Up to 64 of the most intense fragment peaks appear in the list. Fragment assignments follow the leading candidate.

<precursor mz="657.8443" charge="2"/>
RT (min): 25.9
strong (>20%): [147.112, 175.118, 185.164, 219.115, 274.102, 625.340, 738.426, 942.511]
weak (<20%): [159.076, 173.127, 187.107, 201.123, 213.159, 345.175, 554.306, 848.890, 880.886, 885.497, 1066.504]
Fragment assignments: 147.112 y1, 554.306 y5, 625.340 y6, 738.426 y7, 885.497 y8, 942.511 y9, 159.076 b2, 274.102 b3, 201.123 y2-NH3
Call: SADVGFIAHQAAK
Estimated confidence: confident
PTMs: none; Chemical formula: C58H91N17O18; Precursor mass error: +0.9 ppm; Explained intensity: 65%; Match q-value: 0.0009; Measured neutral mass: 1313.674 Da

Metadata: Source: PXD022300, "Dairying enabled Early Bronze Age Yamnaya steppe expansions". Ancient dental calculus from individuals of the western Eurasian steppe, from the Eneolithic to the Late Bronze Age, was analysed by shotgun palaeoproteomics. The aim was to detect dietary milk proteins and their animal source, and to test whether dairying began at the start of the Early Bronze Age. Each run is one individual's calculus extract. Experimental condition: organism: Homo sapiens; material: dental calculus (ancient). Proteolytic enzyme: trypsin. The instrument used was Q Exactive HF.